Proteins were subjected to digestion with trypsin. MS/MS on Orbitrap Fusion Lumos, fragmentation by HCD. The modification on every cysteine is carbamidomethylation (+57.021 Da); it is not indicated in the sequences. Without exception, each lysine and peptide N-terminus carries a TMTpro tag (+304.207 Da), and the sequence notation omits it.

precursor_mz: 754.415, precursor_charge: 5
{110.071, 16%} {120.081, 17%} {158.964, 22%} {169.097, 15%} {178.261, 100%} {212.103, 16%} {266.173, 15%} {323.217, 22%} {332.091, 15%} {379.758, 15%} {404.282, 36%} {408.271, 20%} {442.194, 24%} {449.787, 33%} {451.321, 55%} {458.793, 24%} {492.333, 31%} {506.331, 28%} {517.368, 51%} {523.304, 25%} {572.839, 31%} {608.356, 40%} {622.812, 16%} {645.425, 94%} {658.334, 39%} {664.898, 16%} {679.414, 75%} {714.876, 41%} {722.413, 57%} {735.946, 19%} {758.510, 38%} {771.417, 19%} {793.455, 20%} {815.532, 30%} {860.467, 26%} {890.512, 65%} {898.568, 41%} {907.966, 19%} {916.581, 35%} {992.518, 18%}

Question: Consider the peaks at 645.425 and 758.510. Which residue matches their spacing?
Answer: A difference of 113.085 is observed; it matches leucine or isoleucine (L/I), residue mass 113.084.

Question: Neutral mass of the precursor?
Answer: M = (m/z − 1.00728) × 5 = 3767.039 Da.

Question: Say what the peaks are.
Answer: 451.321 (y1 +K) | 679.414 (y3 +PM) | 793.455 (y4 +N) | 890.512 (y5 +P) | 622.812 (y8 2+ +GCH) | 658.334 (y9 2+ +A) | 714.876 (y10 2+ +L) | 771.417 (y11 2+ +I) | 907.966 (y14 2+ +TGD) | 404.282 (b1 +V) | 517.368 (b2 +I) | 645.425 (b3 +Q) | 758.510 (b4 +L) | 815.532 (b5 +G) | 916.581 (b6 +T) | 898.568 (b6-H2O) | 169.097 (internal PA) | 212.103 (internal PN) | 442.194 (internal PATGD) | 110.071 (immonium H)

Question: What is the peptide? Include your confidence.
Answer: VIQLGTLVDNLTVDPATGDILAGCHPNPMK [0.99]

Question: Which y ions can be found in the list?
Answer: y1, y3, y4, y5, y8, y9, y10, y11 and y14.

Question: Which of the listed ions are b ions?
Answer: b1, b2, b3, b4, b5 and b6.

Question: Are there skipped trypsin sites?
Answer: None.